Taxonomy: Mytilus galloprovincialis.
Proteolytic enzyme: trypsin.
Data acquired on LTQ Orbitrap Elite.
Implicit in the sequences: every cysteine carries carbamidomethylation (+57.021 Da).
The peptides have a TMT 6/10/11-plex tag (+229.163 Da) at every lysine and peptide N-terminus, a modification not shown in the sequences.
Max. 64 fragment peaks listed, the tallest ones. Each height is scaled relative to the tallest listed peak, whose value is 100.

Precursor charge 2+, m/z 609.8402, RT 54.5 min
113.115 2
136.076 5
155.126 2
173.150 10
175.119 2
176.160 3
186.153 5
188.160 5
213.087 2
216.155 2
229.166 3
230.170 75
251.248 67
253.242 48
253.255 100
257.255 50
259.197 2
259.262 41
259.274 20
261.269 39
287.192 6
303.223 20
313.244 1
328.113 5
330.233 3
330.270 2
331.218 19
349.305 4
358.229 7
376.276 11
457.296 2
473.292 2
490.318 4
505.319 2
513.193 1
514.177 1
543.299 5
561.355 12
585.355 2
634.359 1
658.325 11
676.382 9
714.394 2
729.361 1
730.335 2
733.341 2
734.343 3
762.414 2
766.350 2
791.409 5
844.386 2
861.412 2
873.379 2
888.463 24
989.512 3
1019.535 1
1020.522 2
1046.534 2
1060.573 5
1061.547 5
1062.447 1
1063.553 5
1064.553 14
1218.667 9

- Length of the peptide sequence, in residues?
  It contains 7 residues.

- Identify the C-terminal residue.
  Lysine (K).

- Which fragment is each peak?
  230.170 is intact tag | 303.223 is a1 | 331.218 is b1 | 376.276 is y1 | 473.292 is y2-NH3 | 490.318 is y2 | 543.299 is b3 | 561.355 is y3 | 658.325 is b4 | 676.382 is y4 | 729.361 is b5 | 791.409 is y5 | 888.463 is y6 | 1218.667 is prec

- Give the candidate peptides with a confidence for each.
  TPDDANK 99%

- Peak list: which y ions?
  y1, y2, y3, y4, y5 and y6.